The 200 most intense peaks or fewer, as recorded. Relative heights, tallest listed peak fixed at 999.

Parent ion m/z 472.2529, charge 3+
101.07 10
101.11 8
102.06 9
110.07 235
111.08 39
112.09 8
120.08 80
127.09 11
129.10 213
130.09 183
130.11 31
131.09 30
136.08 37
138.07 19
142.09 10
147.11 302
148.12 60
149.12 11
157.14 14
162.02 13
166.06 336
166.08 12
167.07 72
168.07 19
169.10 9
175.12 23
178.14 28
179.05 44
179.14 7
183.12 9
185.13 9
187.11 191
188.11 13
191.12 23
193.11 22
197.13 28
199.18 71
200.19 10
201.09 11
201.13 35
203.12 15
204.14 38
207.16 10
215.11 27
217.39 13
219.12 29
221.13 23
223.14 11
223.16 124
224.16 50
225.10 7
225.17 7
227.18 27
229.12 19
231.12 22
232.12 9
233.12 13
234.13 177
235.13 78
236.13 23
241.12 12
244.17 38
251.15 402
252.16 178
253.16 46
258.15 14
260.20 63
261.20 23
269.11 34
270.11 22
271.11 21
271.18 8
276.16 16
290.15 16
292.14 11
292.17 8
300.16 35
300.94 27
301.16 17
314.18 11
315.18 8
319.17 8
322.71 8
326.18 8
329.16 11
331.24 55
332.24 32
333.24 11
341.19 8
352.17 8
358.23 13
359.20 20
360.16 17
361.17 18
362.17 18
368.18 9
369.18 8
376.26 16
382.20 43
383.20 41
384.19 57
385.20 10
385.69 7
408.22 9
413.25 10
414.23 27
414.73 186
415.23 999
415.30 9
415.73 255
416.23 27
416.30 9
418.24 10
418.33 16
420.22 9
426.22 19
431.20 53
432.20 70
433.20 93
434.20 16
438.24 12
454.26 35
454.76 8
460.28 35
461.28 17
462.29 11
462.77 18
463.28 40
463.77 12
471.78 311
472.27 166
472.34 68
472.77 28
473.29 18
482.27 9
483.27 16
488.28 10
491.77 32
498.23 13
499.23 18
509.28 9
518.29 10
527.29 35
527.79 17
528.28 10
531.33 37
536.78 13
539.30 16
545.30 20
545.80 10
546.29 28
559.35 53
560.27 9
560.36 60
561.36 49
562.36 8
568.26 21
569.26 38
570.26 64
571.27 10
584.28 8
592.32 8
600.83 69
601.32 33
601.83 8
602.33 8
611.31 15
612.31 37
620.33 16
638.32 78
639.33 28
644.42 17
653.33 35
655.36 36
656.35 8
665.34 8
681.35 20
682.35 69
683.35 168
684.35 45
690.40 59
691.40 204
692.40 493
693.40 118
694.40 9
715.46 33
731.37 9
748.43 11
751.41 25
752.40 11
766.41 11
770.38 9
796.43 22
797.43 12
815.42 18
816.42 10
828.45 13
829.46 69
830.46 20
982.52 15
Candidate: DVFAAYKEDTKK
ID confidence: very high, 99%
Close rivals: none
Molecular formula: C64H99N15O21
Calculated monoisotopic mass: 1413.7140 Da
Matched intensity: 15%
Backbone bonds with an ion: 7 of 11
Protein match: peptidylprolyl isomerase (BTBSAS_90081, A0A1D2KYS8)
Residues: 292-303
Observed mass: 1413.737 Da
What each peak is:
y1 147.11
y3 376.26
y5 620.33
y6 748.43
y8 982.52
y8++ 491.77
y9++ 527.29
y10++ 600.83
b2 215.11
y1-H2O 129.10
y1-NH3 130.09
y9-H2O++ 518.29
y10-NH3++ 592.32
a2 187.11
imm K 101.11
imm E 102.06
imm F 120.08
imm Y 136.08
y1-H2O isotope 130.11
y1-NH3 isotope 131.09
y1 isotope 148.12
a2 isotope 188.11
y9++ isotope 527.79
y10++ isotope 601.32
y10++ 2nd isotope 601.83
y10++ 3rd isotope 602.33
Likely also present: IHMVEAIK/2 at m/z 470.77, with b2 251.15, y2 260.20, y3 331.24, b3 382.20, y4 460.28, y5 559.35, b6 681.35, y6 690.40

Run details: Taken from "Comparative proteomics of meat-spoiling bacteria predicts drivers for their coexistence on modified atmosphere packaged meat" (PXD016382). Sample details: material: bacterial cells; medium: meat simulation medium; time: exponential growth phase. Proteolysis: trypsin. The fragmentation method was HCD, and the measurements were made on Q Exactive HF-X.